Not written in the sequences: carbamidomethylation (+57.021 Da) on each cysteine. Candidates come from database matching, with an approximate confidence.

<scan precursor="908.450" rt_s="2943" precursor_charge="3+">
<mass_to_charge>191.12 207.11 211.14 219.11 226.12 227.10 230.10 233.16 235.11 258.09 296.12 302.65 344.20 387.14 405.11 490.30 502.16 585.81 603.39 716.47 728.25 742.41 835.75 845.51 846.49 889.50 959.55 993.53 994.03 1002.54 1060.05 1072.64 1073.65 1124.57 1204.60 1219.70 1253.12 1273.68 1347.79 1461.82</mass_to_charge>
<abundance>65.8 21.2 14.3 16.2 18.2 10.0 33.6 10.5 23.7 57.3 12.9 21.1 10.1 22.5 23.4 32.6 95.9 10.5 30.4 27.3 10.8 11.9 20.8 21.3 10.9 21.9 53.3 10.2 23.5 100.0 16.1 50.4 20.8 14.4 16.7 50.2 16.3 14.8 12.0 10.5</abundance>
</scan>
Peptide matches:
1) AFPCEDPESGTANKFLNELITTLR [0.99]
Backbone bonds with an ion: 14 of 23
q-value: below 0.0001
Taxon: Echinococcus multilocularis
Precursor neutral mass: 2722.328 Da
Order not fixed by the main ion series: A1-F2, P7-E8, S9-N13, T21-R24
Fragment annotation: y18++ = 1002.54; PCED internal = 502.16; a2 = 191.12; PC internal = 258.09; y8 = 959.55; y9 = 1072.64; y10 = 1219.70; PC-CO internal = 230.10; y4 = 490.30; y5 = 603.39; y6 = 716.47; y18-NH3++ = 994.03; CED internal = 405.11; PCE internal = 387.14; y16++ = 889.50; y7 = 845.51; y22+++ = 835.75; y21++ = 1204.60; y22++ = 1253.12; b2 = 219.11; y19++ = 1060.05; y20++ = 1124.57; y11 = 1347.79; PCEDPE internal = 728.25; y18-H2O++ = 993.53; PE internal = 227.10

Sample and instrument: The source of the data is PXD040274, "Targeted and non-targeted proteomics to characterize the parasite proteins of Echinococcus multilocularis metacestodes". The sample was prepared from Echinococcus multilocularis. Sample conditions: material: metacestode vesicle tissue; method: nanoLC C18, Q Exactive, data-dependent label-free. For digestion, trypsin was used. Note that fragmentation was by HCD.